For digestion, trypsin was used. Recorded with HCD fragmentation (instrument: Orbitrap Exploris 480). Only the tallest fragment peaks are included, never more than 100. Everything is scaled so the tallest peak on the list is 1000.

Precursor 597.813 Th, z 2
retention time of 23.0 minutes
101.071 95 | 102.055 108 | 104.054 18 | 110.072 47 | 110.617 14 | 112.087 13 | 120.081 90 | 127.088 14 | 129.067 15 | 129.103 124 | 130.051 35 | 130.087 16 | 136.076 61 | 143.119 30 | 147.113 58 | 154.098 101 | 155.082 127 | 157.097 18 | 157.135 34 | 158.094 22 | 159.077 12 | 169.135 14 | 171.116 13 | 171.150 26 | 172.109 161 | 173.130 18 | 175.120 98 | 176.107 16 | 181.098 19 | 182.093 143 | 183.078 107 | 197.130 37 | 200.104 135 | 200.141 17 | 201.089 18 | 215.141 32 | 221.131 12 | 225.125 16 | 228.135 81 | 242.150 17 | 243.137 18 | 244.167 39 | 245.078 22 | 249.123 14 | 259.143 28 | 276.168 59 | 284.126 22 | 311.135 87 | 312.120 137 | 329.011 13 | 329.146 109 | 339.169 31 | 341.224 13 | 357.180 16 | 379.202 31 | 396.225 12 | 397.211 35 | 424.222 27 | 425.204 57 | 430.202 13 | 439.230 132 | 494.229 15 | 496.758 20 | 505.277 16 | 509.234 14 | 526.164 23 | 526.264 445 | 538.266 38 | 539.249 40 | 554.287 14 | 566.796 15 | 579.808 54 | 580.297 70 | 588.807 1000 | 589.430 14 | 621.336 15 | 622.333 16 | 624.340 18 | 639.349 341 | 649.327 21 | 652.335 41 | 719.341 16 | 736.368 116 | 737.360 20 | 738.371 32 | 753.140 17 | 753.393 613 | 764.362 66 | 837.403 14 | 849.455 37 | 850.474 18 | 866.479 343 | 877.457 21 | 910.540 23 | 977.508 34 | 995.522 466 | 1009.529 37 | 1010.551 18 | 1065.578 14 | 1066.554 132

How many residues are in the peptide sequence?
Residue count: 10.

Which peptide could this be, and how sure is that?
{"QAELNLSYTR": "99%"}

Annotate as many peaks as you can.
  101.071 a(1)
  102.055 immonium E
  112.087 immonium R-NH3
  136.076 immonium Y
  158.094 y(1)-NH3
  172.109 a(2)
  175.120 y(1)
  182.093 b(2)-H2O
  183.078 b(2)-NH3
  200.104 b(2)
  200.141 int. LN-CO
  201.089 int. AE
  215.141 int. EL-CO
  225.125 int. EL-H2O
  228.135 int. LN
  243.137 int. EL
  259.143 y(2)-NH3
  276.168 y(2)
  311.135 b(3)-H2O
  312.120 b(3)-NH3
  329.146 b(3)
  339.169 int. ELN-H2O
  357.180 int. ELN
  424.222 b(4)-H2O
  425.204 b(4)-NH3
  439.230 y(3)
  509.234 y(4)-NH3
  526.264 y(4)
  538.266 b(5)-H2O
  539.249 b(5)-NH3
  588.807 p-H2O 2+
  621.336 y(5)-H2O
  639.349 y(5)
  652.335 b(6)-NH3
  736.368 y(6)-NH3
  753.393 y(6)
  849.455 y(7)-NH3
  866.479 y(7)
  977.508 y(8)-H2O
  995.522 y(8)
  1066.554 y(9)

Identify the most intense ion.
That peak, m/z 588.807, is p-H2O 2+: the whole peptide after loss of water.